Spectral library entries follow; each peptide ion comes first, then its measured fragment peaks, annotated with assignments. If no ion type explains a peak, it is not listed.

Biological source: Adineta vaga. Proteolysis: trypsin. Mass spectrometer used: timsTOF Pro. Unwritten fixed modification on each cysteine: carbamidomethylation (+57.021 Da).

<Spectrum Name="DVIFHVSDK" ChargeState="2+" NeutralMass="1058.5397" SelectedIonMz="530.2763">
<productMz>1059.548 944.523 913.436 845.452 828.434 827.448 798.415 732.368 714.358 711.388 612.323 585.302 584.320 521.769 497.288 475.260 471.236 457.244 448.241 439.196 430.233 398.219 384.205 366.692 349.171 331.157 328.187 293.151 285.136 262.139 237.136 215.107</productMz>
<rel_int>24 4 4 87 3 3 3 100 5 3 6 59 4 2 11 4 5 2 30 6 3 21 10 2 17 2 5 2 13 4 2 10</rel_int>
<annotation>"precursor" "y8" "b8" "y7" "y7-NH3" "y7-H2O" "b7" "y6" "y6-H2O" "b6" "b5" "y5" "a5" "precursor-NH3^2" "internal-VIFH" "b4" "internal-FHVS" "b4-H2O" "y4" "internal-HVSD" "y4-H2O" "internal-IFH" "internal-FHV" "y6^2" "y3" "y3-H2O" "b3" "y5^2" "internal-FH" "y2" "internal-HV" "b2"</annotation>
</Spectrum>
Probability correct: 99%

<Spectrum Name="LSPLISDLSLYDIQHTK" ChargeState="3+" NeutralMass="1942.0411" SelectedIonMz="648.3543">
<productMz>1829.969 1812.953 1742.936 1724.926 1645.883 1627.866 1532.797 1514.786 1419.714 1401.700 1332.678 1218.655 1217.658 1104.569 1086.555 1017.536 926.522 908.513 904.453 839.488 821.478 811.490 741.389 726.404 724.363 723.381 708.393 698.409 639.372 626.362 611.379 526.289 524.344 513.279 506.336 495.268 479.216 429.234 411.261 403.183 393.251 392.181 385.221 383.266 367.210 324.229 316.151 298.177 248.161 211.145</productMz>
<rel_int>6 2 100 15 15 4 42 7 38 5 10 3 6 34 3 30 2 4 85 8 11 3 64 32 2 6 22 5 15 23 7 25 3 14 4 4 2 4 11 4 4 2 11 3 2 5 8 4 3 2</rel_int>
<annotation>"y16" "y16-NH3" "y15" "y15-H2O" "y14" "y14-H2O" "y13" "y13-H2O" "y12" "y12-H2O" "y11" "y10 isotope" "y10" "y9" "y9-H2O" "y8" "b9" "b9-H2O" "y7" "b8" "b8-H2O" "a8" "y6" "b7" "y6-NH3" "y6-H2O" "b7-H2O" "a7" "internal-PLISDL" "y5" "b6" "internal-PLISD" "b5" "y4" "b5-H2O" "y4-H2O" "internal-SLYD" "internal-LISD" "b4" "internal-SDLS" "b4-H2O" "internal-LYD" "y3" "a4" "y3-H2O" "internal-PLI" "internal-ISD" "b3" "y2" "internal-PL"</annotation>
</Spectrum>
Probability correct: 99%

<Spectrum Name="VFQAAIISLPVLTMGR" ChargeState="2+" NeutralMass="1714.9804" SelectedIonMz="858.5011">
<productMz>1469.849 1341.802 1270.756 1199.716 1086.630 830.490 813.454 726.915 726.428 630.362 613.335 577.313 517.279 489.285 464.229 447.204 446.243 418.210 375.205 347.171 276.133 219.145</productMz>
<rel_int>2 16 39 40 100 3 3 2 5 45 11 10 46 17 4 2 25 15 26 7 18 2</rel_int>
<annotation>"y14" "y13" "y12" "y11" "y10" "b8" "b8-NH3" "y14-NH3^2" "b7-NH3" "b6" "b6-NH3" "y5" "b5" "a5" "y4" "y4-NH3" "b4" "internal-FQAA" "b3" "internal-FQA" "internal-FQ" "a2"</annotation>
</Spectrum>
Probability correct: 95%

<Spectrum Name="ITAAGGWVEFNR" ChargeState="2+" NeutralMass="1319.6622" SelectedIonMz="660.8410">
<productMz>1207.586 1189.577 1106.538 1089.503 1088.525 1035.501 964.464 947.435 907.442 850.421 756.405 664.341 657.336 651.831 647.312 639.320 565.274 548.251 471.258 453.248 436.231 419.206 414.236 396.224 386.241 357.214 329.219 301.149 301.130 289.162 286.176 268.165 244.130 215.140</productMz>
<rel_int>29 10 68 1 1 60 100 3 36 31 3 50 5 2 2 1 34 2 2 2 13 2 2 1 3 4 2 2 2 3 5 13 2 1</rel_int>
<annotation>"y11" "y11-H2O" "y10" "y10-NH3" "y10-H2O" "y9" "y8" "y8-NH3" "y7" "y6" "b8" "y5" "b7" "precursor-H2O^2" "y5-NH3" "b7-H2O" "y4" "y4-NH3" "b6" "b6-H2O" "y3" "y3-NH3" "b5" "b5-H2O" "a5" "b4" "a4" "internal-TAAG" "internal-GGW" "y2" "b3" "b3-H2O" "internal-TAA" "b2"</annotation>
</Spectrum>
Probability correct: 99%